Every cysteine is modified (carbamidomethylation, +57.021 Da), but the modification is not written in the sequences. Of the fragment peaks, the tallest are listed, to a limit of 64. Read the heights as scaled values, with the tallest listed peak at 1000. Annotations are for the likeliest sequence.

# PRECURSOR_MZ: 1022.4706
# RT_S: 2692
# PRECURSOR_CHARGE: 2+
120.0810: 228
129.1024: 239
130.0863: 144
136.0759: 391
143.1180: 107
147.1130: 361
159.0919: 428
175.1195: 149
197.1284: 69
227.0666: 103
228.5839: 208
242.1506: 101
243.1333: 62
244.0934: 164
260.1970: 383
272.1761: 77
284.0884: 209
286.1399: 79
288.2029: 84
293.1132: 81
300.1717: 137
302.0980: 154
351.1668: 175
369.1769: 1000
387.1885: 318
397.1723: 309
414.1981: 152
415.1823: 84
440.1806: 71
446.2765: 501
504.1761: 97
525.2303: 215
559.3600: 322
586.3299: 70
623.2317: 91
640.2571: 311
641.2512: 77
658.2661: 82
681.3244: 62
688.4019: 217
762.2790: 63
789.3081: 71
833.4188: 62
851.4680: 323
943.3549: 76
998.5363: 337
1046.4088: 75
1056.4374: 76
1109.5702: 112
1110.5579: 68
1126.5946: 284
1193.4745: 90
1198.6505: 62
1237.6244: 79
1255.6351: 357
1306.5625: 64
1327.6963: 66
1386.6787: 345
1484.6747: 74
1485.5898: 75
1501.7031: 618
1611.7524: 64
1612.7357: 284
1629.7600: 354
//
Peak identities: y1+ +K 147.1130; y2+ +L 260.1970; y3+ +W 446.2765; y4+ +L 559.3600; y5+ +E 688.4019; y6+ +Y 851.4680; y7+ +F 998.5363; y8+ +Q 1126.5946; y9+ +E 1255.6351; y10+ +M 1386.6787; y11+ +D 1501.7031; y12+ +Q 1629.7600; b3+ +EN[+0.9840]G 302.0980; b4+ +I 415.1823; b6+ +QD 658.2661; b7+ +M 789.3081; b9+ +EQ 1046.4088; b10+ +F 1193.4745; b12+ +YE 1485.5898; y1-H2O+ 129.1024; y1-NH3+ 130.0863; y8-NH3+ 1109.5702; y9-H2O+ 1237.6244; y11-NH3+ 1484.6747; y12-H2O+ 1611.7524; y12-NH3+ 1612.7357; b2-H2O+ 227.0666; b3-H2O+ 284.0884; b4-H2O+ 397.1723; b5-H2O+ 525.2303; b6-H2O+ 640.2571; a4+ 387.1885; internal-IQ 242.1506; internal-EL 243.1333; internal-QD 244.0934; internal-LW-CO 272.1761; internal-N[+0.9840]GI 286.1399; internal-YE 293.1132; internal-LW 300.1717; internal-N[+0.9840]GIQ 414.1981; internal-FYE 440.1806; internal-QDME 504.1761; Imm-F 120.0810; Imm-Y 136.0759; Imm-W 159.0919
Best candidate: EN[+0.9840]GIQDMEQFYELWLK
Probability correct: 90%
Modifications: deamidation on N2
Molecular formula: C93H134N20O30S
Monoisotopic mass: 2042.9295 Da
Mass error: -1.4 ppm
Matched intensity: 78%
Cleavages seen: 13 of 15
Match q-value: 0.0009
Protein match: Zinc finger CCCH domain-containing protein 7A (ZC3H7A, Q8IWR0)
Protein positions: 807-822
Observed mass: 2042.927 Da

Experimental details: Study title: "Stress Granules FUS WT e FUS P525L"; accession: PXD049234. Species sampled: Homo sapiens. Proteolysis was carried out with trypsin. The instrument in this experiment was Orbitrap Exploris 480; ions were fragmented by HCD.